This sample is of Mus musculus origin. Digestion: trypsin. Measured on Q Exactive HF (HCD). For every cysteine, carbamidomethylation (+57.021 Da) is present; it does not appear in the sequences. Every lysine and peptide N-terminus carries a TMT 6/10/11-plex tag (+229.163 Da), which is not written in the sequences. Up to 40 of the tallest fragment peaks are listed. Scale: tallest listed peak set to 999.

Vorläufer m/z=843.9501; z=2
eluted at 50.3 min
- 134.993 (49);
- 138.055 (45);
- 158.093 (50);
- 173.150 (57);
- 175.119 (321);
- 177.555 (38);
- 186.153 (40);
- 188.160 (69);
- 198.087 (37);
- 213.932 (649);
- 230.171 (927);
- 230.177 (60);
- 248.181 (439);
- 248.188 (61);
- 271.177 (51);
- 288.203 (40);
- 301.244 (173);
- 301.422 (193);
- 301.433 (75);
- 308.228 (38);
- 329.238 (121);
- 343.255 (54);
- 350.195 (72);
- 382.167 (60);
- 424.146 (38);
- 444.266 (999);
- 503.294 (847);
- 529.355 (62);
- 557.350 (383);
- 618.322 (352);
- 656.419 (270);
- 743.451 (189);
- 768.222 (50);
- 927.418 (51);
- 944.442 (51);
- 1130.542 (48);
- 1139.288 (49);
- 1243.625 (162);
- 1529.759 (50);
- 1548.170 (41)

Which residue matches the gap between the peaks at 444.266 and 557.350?
gap=113.084; residue=leucine or isoleucine (L/I); residue mass=113.084

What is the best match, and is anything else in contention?
#1 VDIVSPGGDN[Deamidated]AGSLR [0.99]

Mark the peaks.
175.119 -> y1, 288.203 -> y2, 503.294 -> y5, 618.322 -> y6, 944.442 -> y10, 1130.542 -> y12, 1243.625 -> y13, 329.238 -> b1, 444.266 -> b2, 557.350 -> b3, 656.419 -> b4, 743.451 -> b5, 158.093 -> y1-17, 271.177 -> y2-17, 927.418 -> y10-17, 301.244 -> a1, 529.355 -> a3, 230.171 -> whole tag

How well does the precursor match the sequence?
The calculated m/z equals 843.9466; accordingly, the error equals +4.1 ppm.

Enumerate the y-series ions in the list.
y1, y2, y5, y6, y10, y12 and y13.